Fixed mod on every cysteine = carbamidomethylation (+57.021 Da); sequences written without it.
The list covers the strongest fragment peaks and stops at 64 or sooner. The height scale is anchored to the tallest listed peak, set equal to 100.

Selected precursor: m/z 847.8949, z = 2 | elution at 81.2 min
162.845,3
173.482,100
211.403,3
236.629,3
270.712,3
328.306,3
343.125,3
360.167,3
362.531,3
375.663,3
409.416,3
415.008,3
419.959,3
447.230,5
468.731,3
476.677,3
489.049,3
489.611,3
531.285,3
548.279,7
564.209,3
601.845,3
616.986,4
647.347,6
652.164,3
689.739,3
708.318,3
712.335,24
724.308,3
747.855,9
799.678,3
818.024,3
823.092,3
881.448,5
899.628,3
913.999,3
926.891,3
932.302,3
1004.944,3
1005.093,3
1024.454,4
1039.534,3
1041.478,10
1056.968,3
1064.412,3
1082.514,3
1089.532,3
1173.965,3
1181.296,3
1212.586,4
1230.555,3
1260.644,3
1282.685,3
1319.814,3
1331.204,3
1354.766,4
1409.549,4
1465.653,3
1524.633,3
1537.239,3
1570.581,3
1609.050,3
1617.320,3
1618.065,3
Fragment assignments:
y4	447.230
y5 +T	548.279
y6 +V	647.347
y8 +SF	881.448
y9 +C	1041.478
y13(2+)	712.335
y14(2+) +A	747.855
y9-NH3	1024.454
b12-H2O	1230.555
Proposed sequence: EAAPDGLCSFVTGTNR (confidence 0.90)
Mods: only the fixed ones; Calculated mass: 1693.7730 Da; Intensity explained: 21%; Bond coverage: 7 of 15; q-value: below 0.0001; Species: Chlamydomonas reinhardtii; Precursor neutral mass: 1693.775 Da; Stretches of unproven order: E1-A2, P4-L7, S9-F10, G13-R16

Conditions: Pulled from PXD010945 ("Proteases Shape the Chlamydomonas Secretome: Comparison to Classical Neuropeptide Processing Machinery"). Origin (species): Chlamydomonas reinhardtii. Experimental condition: material: soluble secretome of mating gametes; extract: SDS-PAGE gel slice, tryptic digest. Protein digestion was performed with trypsin. Recorded with HCD fragmentation (instrument: Orbitrap Fusion).